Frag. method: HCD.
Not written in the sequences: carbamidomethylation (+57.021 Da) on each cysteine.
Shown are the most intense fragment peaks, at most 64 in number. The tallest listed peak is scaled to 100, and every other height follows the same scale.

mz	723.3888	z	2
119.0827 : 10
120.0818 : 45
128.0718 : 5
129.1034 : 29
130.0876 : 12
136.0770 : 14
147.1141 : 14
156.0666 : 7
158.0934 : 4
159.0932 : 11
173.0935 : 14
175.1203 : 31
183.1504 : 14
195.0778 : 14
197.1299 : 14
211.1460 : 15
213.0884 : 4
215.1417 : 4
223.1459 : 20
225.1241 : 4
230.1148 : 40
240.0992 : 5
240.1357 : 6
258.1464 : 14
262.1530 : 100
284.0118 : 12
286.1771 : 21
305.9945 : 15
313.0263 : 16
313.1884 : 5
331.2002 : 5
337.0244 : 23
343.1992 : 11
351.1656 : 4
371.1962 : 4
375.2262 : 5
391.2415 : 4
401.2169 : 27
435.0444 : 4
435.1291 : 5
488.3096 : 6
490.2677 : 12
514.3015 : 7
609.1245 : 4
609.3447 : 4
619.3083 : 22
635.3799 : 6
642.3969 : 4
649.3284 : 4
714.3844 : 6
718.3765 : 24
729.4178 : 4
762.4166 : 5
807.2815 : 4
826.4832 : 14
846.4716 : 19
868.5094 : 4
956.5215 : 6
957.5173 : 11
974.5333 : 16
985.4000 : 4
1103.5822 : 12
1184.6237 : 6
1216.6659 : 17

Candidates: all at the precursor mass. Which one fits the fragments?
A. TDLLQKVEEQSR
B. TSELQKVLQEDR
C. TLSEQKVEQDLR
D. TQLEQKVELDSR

Answer: D
Compare the matched b and y ions: 3 for A, 2 for B, 2 for C and 13 for D.

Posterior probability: 0.99
Ions assigned: 175.1203 is y1 | 262.1530 is y2 | 490.2677 is y4 | 619.3083 is y5 | 718.3765 is y6 | 846.4716 is y7 | 974.5333 is y8 | 1103.5822 is y9 | 1216.6659 is y10 | 230.1148 is b2 | 343.1992 is b3 | 956.5215 is b8 | 1184.6237 is b10 | 158.0934 is y1-NH3 | 957.5173 is y8-NH3 | 213.0884 is b2-NH3 | 714.3844 is prec-H2O++ | 371.1962 is int(QLE)